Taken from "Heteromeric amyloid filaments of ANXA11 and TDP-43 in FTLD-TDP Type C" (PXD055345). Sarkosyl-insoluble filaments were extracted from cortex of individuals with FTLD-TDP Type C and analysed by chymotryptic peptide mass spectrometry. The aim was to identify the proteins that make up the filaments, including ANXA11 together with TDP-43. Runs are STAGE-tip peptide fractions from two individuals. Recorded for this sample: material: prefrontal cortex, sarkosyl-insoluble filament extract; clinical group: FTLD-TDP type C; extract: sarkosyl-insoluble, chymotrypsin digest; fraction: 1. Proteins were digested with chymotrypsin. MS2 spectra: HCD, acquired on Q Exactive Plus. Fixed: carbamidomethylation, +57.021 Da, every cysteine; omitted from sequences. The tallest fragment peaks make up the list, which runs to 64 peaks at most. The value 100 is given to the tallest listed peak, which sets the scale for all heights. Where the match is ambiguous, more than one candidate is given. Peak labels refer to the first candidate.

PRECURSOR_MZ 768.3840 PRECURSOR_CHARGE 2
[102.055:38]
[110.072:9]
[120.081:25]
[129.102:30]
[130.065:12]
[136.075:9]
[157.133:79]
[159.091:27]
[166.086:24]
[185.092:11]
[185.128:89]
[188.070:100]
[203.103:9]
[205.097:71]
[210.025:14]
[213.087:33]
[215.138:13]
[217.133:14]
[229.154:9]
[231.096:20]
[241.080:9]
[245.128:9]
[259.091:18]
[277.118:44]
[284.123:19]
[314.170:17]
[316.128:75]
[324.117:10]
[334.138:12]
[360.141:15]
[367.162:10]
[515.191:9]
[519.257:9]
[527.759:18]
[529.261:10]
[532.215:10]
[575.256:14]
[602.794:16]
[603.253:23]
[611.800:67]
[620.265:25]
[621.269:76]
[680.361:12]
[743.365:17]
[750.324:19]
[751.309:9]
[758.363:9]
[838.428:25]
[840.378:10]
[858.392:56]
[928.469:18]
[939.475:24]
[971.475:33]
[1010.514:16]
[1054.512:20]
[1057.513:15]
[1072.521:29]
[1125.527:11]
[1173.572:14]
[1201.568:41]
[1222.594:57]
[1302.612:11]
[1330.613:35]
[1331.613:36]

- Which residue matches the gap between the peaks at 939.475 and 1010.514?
  Between the peaks lies a gap of 71.039, matching alanine (A), for which the residue mass is 71.037.

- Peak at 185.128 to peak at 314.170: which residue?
  gap=129.042; residue=glutamate (E); residue mass=129.043

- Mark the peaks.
  166.086 is y1 +F | 680.361 is y6 | 838.428 is y8 +GT | 939.475 is y9 +T | 1010.514 is y10 +A | 1222.594 is y12 +PD | 611.800 is y12++ | 185.128 is b2 +AL | 314.170 is b3 +E | 277.118 is y2-H2O | 602.794 is y12-H2O++ | 1054.512 is b11-NH3 | 527.759 is b11-NH3++ | 157.133 is a2 | 284.123 is int. PDA | 102.055 is imm E | 120.081 is imm F

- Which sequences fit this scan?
  1. ALEPDATGTSKGIEF	99%
Probably mixed in: EIRNTEDLTEEW/2 at m/z 767.85, with 205.097 is y1 | 334.138 is y2 | 743.365 is b6 | 858.392 is b7 | 971.475 is b8 | 1072.521 is b9 | 1201.568 is b10 | 1330.613 is b11